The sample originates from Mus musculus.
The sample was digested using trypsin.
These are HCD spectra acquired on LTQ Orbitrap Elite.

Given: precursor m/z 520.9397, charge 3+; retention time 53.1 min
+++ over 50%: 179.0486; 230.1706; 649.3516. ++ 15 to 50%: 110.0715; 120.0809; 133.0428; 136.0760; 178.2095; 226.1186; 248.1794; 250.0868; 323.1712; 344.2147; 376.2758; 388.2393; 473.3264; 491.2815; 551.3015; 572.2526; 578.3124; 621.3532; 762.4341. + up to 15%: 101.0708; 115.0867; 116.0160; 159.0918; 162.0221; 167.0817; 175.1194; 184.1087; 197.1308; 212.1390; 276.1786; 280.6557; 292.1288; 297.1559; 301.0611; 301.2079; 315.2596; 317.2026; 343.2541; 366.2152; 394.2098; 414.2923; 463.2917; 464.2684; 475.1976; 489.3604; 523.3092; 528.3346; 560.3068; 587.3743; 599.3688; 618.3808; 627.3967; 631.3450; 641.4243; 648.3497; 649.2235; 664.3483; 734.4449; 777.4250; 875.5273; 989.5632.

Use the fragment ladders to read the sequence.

Precursor m/z = 520.9397, charge = 3+, neutral mass = 1559.797 Da.

y ions, from the C-terminus, starting at water plus a proton (19.018):
y1 179.0486: +160.0308 = C(+57.02)
y2 250.0868: +71.0382 = A
y4 475.1976: +225.1108 = a gap that fits P + Q (order open)
y5 572.2526: +97.0550 = P
Subtracting the last y ion from MH+: 988.55 = unidentified residues

In the b series, reading runs from the N-terminus and begins at a proton (1.007):
b1 344.2147: +343.2074 = N with the terminal +229.16
b2 491.2815: +147.0668 = F
b3 578.3124: +87.0309 = S
b4 649.3516: +71.0392 = A
b5 762.4341: +113.0825 = L/I
b6 875.5273: +113.0932 = L/I
b7 989.5632: +114.0359 = N

Together the steps give [TMT6plex]-NFSALLNP{225.1108}AC[Carbamidomethyl], with each open stretch written as its mass. Any L could be I.

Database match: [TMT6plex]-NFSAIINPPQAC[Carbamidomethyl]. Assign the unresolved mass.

225.1108: PQ, 225.111 by calculation
The peptide's calculated mass is 1559.797 Da.

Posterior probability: 0.99
Ion assignments: 101.0708 [Q immonium]; 120.0809 [F immonium]; 133.0428 [C(cam) immonium]; 179.0486 [y1]; 226.1186 [int PQ]; 230.1706 [intact tag]; 250.0868 [y2]; 297.1559 [int PQA]; 323.1712 [int PPQ]; 344.2147 [b1]; 394.2098 [int PPQA]; 463.2917 [a2]; 475.1976 [y4]; 491.2815 [b2]; 560.3068 [b3-H2O]; 572.2526 [y5]; 578.3124 [b3]; 621.3532 [a4]; 631.3450 [b4-H2O]; 649.3516 [b4]; 734.4449 [a5]; 762.4341 [b5]; 875.5273 [b6]; 989.5632 [b7]